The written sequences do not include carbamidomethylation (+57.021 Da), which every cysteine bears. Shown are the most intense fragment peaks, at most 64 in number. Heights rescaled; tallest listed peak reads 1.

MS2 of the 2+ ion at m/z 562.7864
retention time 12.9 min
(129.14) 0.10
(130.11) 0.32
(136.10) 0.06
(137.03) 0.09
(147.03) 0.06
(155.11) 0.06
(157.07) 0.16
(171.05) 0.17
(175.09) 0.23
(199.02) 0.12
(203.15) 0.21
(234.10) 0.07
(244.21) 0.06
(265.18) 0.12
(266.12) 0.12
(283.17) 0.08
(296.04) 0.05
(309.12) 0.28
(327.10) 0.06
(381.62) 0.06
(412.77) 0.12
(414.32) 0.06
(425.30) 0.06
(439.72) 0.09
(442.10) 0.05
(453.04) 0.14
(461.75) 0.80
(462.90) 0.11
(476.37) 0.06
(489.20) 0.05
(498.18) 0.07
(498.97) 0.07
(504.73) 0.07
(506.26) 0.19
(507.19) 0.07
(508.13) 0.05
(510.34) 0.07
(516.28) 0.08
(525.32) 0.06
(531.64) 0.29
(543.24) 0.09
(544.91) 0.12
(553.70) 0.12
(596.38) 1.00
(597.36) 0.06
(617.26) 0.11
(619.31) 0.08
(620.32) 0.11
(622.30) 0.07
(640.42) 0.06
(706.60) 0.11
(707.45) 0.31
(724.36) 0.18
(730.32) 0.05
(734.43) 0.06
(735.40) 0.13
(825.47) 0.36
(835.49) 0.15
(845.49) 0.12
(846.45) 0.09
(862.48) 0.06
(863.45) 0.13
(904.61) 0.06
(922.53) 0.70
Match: TTPTQPSEQK[Label:13C(6)15N(2)], probability 0.99
Chemical formula: C40[13C]6H77N11[15N]2O19
Share of listed intensity explained: 42%
Bond coverage: 5 of 9
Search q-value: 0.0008
Precursor neutral mass: 1123.558 Da
Order taken from the database: P6-Q9
Explained peaks: y1 = 155.11, a2 = 175.09, b2 = 203.15, y2-H2O = 265.18, y8^2 = 461.75, precursor-H2O^2 = 553.70, y5 = 596.38, y5 13C = 597.36, y6 = 724.36, y7 = 825.47, y8-H2O = 904.61, y8 = 922.53

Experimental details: The biological source of the sample is Homo sapiens. Sample details: strain: HEK293 Flp-In T-REx; material: whole cell lysate; medium: SILAC DMEM high glucose with 10% dialyzed FBS; time: 72 h after siRNA transfection; silac mix: TRABD siRNA versus non-targeting siRNA. Protease: trypsin. Peptides were fragmented with HCD and the spectra were recorded on Orbitrap Ascend. Expect fragment mass errors of up to 0.5 m/z.